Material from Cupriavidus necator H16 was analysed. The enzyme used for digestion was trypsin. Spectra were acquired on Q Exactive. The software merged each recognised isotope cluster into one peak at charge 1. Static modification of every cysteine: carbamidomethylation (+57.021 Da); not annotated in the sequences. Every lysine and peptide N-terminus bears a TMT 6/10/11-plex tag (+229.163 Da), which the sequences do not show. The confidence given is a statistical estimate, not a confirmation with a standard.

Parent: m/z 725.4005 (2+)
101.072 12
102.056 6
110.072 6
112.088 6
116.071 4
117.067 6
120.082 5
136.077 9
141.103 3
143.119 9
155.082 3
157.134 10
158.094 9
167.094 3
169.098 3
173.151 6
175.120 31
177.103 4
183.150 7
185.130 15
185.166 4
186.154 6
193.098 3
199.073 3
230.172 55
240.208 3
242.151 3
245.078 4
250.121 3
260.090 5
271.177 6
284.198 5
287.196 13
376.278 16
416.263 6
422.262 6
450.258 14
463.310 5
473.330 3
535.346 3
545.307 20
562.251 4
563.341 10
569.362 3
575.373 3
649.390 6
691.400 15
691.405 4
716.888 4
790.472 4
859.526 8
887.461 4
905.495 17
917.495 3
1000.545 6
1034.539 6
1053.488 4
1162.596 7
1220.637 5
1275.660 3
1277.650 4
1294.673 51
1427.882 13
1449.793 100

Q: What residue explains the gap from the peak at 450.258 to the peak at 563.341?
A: With a residue mass of 113.084, leucine or isoleucine (L/I) matches the gap of 113.083.

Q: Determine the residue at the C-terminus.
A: R, that is, arginine.

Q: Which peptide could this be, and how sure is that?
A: GYIQVDEQLR (99%)

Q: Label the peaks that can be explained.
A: 101.072 Imm-Q, 102.056 Imm-E, 112.088 Imm-R-NH3, 136.077 Imm-Y, 158.094 y1-NH3, 175.120 y1, 230.172 tag ion, 271.177 y2-NH3, 287.196 b1, 416.263 y3, 422.262 a2, 450.258 b2, 535.346 a3, 545.307 y4, 563.341 b3, 691.400 b4, 716.888 parent-NH3++, 790.472 b5, 887.461 y7, 905.495 b6, 1000.545 y8, 1034.539 b7, 1162.596 b8, 1449.793 parent

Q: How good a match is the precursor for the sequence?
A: Expected m/z 725.3986; deviation +2.6 ppm.

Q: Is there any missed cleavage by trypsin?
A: No missed sites.

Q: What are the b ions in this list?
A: b1, b2, b3, b4, b5, b6, b7 and b8.